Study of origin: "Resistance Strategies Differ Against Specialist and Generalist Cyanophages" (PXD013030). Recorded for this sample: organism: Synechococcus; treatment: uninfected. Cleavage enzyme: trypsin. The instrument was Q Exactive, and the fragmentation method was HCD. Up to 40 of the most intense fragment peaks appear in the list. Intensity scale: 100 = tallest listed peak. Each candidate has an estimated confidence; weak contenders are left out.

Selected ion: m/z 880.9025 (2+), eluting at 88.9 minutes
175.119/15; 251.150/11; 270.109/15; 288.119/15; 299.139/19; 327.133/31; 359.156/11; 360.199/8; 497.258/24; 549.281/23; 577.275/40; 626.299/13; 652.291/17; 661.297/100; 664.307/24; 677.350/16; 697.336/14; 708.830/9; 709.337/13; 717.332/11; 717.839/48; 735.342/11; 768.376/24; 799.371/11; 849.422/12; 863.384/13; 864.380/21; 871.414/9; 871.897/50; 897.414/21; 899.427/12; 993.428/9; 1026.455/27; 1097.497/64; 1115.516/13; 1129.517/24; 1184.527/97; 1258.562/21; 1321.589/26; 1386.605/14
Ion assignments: 175.119 = y1 | 360.199 = y3 | 497.258 = y4 | 626.299 = y5 | 697.336 = y6 | 768.376 = y7 | 897.414 = y8 | 1026.455 = y9 | 1097.497 = y10 | 1184.527 = y11 | 1321.589 = y12 | 661.297 = y12++ | 717.839 = y13++ | 799.371 = y14++ | 327.133 = b2 | 577.275 = b4 | 664.307 = b5 | 735.342 = b6 | 864.380 = b7 | 993.428 = b8 | 652.291 = y12-H2O++ | 708.830 = y13-H2O++ | 717.332 = b6-H2O | 299.139 = a2 | 549.281 = a4 | 871.897 = p-H2O++ | 251.150 = int(LH) | 270.109 = int(SAE-H2O) | 288.119 = int(SAE) | 709.337 = y13-H2O++ iso1
Ranked matches:
1. YYLHSAEEAAEHNAR, 99%
Precursor mass error: -0.5 ppm
Matched intensity: 85%
Backbone bonds with an ion: 13 of 14
Precursor neutral mass: 1759.790 Da
Order taken from the database: N13-A14